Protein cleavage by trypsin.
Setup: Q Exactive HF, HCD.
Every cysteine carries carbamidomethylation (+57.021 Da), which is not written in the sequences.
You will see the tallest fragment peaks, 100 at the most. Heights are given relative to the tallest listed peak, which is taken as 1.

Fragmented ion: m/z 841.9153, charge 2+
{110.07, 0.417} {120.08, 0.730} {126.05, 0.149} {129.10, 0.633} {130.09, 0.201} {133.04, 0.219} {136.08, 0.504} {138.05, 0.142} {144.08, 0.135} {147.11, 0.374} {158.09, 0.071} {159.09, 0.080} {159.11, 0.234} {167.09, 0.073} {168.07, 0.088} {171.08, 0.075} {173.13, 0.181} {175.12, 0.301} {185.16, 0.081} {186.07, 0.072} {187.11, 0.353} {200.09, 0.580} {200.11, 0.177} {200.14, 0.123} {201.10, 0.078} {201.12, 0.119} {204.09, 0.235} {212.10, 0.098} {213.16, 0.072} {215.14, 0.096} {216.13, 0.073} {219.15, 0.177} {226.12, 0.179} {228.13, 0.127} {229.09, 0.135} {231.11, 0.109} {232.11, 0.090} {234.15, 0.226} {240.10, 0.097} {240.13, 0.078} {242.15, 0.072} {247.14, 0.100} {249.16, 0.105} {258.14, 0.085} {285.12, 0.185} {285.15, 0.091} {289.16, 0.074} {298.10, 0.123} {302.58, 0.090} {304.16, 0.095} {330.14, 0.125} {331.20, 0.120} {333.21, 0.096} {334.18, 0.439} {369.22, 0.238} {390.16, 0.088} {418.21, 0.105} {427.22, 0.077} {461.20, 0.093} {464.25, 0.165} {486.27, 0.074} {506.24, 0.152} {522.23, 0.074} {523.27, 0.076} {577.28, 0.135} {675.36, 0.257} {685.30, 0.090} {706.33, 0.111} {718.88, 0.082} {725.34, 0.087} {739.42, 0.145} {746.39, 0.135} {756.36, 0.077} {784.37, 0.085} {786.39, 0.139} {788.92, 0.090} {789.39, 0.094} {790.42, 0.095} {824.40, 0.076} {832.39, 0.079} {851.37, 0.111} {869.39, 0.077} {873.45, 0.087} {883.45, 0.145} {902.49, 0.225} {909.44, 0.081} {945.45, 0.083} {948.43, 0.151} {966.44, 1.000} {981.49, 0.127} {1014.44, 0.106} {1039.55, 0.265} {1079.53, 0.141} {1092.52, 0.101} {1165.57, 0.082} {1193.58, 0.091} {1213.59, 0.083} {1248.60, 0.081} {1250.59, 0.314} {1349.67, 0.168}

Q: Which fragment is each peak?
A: 147.11: y1 | 506.24: y4 | 577.28: y5 | 706.33: y6 | 869.39: y7 | 966.44: y8 | 1079.53: y9 | 1193.58: y10 | 1250.59: y11 | 1349.67: y12 | 187.11: b2 | 334.18: b3 | 129.10: y1-H2O | 130.09: y1-NH3 | 258.14: y2-H2O | 851.37: y7-H2O | 948.43: y8-H2O | 789.39: y14-H2O++ | 159.11: a2 | 304.16: internal FVG | 390.16: internal PYE | 418.21: internal FVGN | 461.20: internal PYEA | 120.08: imm F | 136.08: imm Y

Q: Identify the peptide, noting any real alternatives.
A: SVFVGNIPYEATEEK 0.99

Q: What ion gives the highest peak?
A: What appears at m/z 966.44 is y8, namely the last 8 residues (PYEATEEK), charge 1+.

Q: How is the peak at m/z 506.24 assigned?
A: The signal at m/z 506.24 is annotated y4: the last 4 residues (TEEK), charge 1+.

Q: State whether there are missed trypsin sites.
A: The peptide contains none.